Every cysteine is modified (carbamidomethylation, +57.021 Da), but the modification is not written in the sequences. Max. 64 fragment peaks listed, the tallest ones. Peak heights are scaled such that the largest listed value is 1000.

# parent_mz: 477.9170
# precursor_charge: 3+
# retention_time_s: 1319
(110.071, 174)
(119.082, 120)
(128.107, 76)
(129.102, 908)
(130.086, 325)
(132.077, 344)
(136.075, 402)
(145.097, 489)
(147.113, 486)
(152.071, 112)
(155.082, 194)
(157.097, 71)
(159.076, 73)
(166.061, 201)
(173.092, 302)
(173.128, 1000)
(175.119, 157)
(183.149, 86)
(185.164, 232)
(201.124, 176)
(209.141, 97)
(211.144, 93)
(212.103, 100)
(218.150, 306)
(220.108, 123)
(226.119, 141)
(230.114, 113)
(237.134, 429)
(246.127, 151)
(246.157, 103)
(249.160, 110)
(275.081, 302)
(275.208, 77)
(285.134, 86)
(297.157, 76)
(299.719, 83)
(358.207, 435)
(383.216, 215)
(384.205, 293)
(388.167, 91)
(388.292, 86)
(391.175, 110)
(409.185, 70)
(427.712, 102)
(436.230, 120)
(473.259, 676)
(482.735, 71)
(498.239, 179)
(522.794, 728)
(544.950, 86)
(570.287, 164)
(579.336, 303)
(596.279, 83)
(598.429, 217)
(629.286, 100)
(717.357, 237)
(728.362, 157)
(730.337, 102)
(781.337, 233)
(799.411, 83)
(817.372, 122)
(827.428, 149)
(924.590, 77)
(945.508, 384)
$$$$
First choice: NCLVGSGQRIEAK (90%)
PTMs: only the fixed ones | Monoisotopic mass: 1430.7300 Da | Mass error: -0.6 ppm | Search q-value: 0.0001 | Organism: Mus musculus | Measured neutral mass: 1430.729 Da | Order not shown by the fragments: N1-C2, G5-E11
Identified fragments:
147.11	y1
218.15	y2
945.51	y9
473.26	y9^2
522.79	y10^2
579.34	y11^2
275.08	b2
388.17	b3
129.10	y1-18
130.09	y1-17
201.12	y2-17

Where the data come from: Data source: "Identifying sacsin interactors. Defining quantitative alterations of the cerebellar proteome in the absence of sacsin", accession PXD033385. Species listed for the study: Homo sapiens and Mus musculus. Conditions of this sample: strain: C57BL/6; material: cerebellum; genotype: wild type; extract: whole tissue lysate (8 M urea); method: Orbitrap Exploris 480. The proteins underwent trypsin digestion. Dissociation method: HCD.